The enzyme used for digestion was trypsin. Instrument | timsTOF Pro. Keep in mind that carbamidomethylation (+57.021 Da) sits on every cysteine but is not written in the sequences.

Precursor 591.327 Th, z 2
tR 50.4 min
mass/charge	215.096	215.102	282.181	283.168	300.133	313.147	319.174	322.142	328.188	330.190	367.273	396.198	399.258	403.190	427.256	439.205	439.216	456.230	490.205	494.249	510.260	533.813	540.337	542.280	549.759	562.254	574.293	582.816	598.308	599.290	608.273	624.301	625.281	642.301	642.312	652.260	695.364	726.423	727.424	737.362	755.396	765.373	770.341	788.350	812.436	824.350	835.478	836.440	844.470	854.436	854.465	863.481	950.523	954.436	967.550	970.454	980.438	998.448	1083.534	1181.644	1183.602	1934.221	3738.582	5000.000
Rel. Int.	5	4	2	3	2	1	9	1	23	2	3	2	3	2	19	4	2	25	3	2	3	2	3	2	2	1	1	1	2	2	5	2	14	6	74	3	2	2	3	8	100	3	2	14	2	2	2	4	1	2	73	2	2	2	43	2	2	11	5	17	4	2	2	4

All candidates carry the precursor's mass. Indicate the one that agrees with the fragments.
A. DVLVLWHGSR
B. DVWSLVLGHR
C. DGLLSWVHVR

Answer: A, DVLVLWHGSR.

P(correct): 99%
Explained peaks:
  215.102 b2
  313.147 y5-NH3++
  319.174 y3
  328.188 b3
  399.258 a4
  427.256 b4
  439.205 y4-NH3
  456.230 y4
  494.249 internal LWHG
  533.813 y9++
  540.337 b5
  582.816 p-NH3++
  624.301 y5-H2O
  625.281 y5-NH3
  642.312 y5
  726.423 b6
  755.396 y6
  854.465 y7
  863.481 b7
  950.523 y8-NH3
  967.550 y8
  1181.644 p